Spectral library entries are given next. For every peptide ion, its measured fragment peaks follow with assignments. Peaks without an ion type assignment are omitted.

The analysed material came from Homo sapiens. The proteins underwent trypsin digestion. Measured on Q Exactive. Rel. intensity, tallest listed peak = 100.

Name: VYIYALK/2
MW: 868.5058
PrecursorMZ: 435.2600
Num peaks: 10
147.112 24 y(1)
235.144 59 a(2)
260.196 29 y(2)
263.138 19 b(2)
331.233 19 y(3)
348.191 36 int. IYA
494.297 35 y(4)
511.253 8 int. YIYA
607.382 100 y(5)
770.444 71 y(6)
Match probability: 0.99

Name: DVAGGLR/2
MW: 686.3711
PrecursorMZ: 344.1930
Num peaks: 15
143.117 4 int. VA-CO
158.092 4 y(1)-NH3
171.112 3 int. VA
175.118 12 y(1)
187.107 66 a(2)
215.101 10 b(2)
228.133 2 int. VAG
271.175 5 y(2)-NH3
288.201 1 y(2)
299.170 2 int. AGGL
328.196 3 y(3)-NH3
385.216 2 y(4)-NH3
402.244 23 y(4)
456.257 3 y(5)-NH3
473.281 100 y(5)
Match probability: 0.90

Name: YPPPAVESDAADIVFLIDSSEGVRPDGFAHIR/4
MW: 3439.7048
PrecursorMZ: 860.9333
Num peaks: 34
175.118 2 y(1)
233.164 3 int. FL-CO
247.143 1 int. VF
261.158 2 int. FL
625.333 4 b(6)
700.385 15 y(6)
754.376 3 b(7)
869.436 2 y(16)-H2O^2+
912.466 5 y(8)
956.432 7 b(9)
1027.469 12 b(10)
1068.563 3 y(9)
1098.508 11 b(11)
1213.534 86 b(12)
1224.654 12 y(11)
1326.617 46 b(13)
1353.698 4 y(12)
1425.684 38 b(14)
1440.730 12 y(13)
1509.749 3 y(14)-H2O
1527.762 41 y(14)
1572.755 7 b(15)
1624.773 5 y(15)-H2O
1642.787 66 y(15)
1738.855 5 y(16)-NH3
1755.870 100 y(16)
1850.941 4 y(17)-H2O
1868.956 57 y(17)
1999.013 5 y(18)-NH3
2016.022 99 y(18)
2115.091 38 y(19)
2228.163 2 y(20)
2343.212 2 y(21)
3180.582 5 y(30)
Match probability: 0.99